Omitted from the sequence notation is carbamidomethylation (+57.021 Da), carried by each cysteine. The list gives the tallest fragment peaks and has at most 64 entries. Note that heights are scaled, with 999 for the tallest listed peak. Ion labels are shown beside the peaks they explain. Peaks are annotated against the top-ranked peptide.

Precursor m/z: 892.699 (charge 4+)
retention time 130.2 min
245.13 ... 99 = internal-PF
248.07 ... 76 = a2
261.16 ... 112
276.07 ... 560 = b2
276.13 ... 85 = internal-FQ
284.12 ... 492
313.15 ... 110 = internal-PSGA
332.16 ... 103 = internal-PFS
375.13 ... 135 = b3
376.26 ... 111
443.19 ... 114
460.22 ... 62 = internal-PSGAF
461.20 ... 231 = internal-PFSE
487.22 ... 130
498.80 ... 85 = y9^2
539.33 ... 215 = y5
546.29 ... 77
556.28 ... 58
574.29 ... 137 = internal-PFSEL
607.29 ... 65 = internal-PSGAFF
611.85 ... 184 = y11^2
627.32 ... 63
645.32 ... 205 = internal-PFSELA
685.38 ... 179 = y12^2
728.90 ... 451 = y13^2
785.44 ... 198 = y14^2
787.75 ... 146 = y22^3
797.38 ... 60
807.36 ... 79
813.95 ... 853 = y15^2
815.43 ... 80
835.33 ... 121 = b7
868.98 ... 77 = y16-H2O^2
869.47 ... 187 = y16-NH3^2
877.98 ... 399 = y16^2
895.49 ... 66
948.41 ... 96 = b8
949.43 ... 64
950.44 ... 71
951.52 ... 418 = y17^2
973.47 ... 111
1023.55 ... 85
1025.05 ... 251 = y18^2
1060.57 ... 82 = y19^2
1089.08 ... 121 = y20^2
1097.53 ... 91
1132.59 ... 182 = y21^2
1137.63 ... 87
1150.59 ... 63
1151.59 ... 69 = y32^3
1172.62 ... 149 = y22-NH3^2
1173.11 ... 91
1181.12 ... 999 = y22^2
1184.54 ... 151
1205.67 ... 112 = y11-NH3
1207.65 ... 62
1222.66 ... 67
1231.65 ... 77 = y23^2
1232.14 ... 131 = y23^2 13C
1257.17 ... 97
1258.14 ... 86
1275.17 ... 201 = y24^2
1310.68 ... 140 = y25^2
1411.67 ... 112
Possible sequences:
1. DCVPFSELASTPSGAFFQGISFPEISTRPPLGR	high, 99%
Mods: only the fixed ones | Calculated monoisotopic mass: 3566.7504 Da | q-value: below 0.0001 | Neutral mass: 3566.767 Da

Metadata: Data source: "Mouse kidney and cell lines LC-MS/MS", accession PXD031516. Origin (species): Mus musculus. Conditions of this sample: genotype: wild type. Digestion was done with trypsin. Fragmentation mode: HCD.